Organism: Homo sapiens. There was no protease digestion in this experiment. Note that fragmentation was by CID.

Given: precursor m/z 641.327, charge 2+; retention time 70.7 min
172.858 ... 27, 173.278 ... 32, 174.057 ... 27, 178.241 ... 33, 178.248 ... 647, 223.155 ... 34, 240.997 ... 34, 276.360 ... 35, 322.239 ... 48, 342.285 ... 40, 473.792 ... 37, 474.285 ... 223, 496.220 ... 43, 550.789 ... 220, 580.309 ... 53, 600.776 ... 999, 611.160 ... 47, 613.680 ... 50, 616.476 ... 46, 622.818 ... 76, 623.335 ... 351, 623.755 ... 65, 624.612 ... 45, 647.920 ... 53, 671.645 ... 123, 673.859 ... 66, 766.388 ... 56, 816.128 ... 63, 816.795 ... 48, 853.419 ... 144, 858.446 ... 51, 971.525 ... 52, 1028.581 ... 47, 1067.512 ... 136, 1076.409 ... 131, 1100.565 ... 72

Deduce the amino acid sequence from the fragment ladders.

The precursor, m/z 641.327 with charge state 2+, has neutral mass 1280.639 Da.

Take water plus a proton (19.018) as the start and read the y series from the C-terminus:
y 580.309: +561.291 = an unresolved gap
y 766.388: +186.079 = W
y 853.419: +87.031 = S
y 1067.512: +214.093 = maybe D + V; order not shown
MH+ - last y ion: 214.13 = maybe L/I + T; order not shown

b series from the N-terminal end, starting value H+ (1.007):
b 858.446: +857.439 = an unresolved gap
b 971.525: +113.079 = L/I
b 1100.565: +129.040 = E
MH+ less water exceeds the last b ion by 163.07, corresponding to Y

The complement of y 580.309 lies 156.10 from b 858.446: R

Sequence with mass gaps: <214.13><214.093>SWRLEY. Leu and Ile weigh the same, so both are written L.

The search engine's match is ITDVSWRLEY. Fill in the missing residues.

IT weighs 214.132, for the gap of 214.13.
DV weighs 214.095, for the gap of 214.093.
Total: 1280.640 Da calculated, 1280.639 Da from the precursor.

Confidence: 0.99
Annotated peaks:
580.309  y4
766.388  y5 +W
853.419  y6 +S
1067.512  y8 +DV
858.446  b7
971.525  b8 +L
1100.565  b9 +E
550.789  b9 2+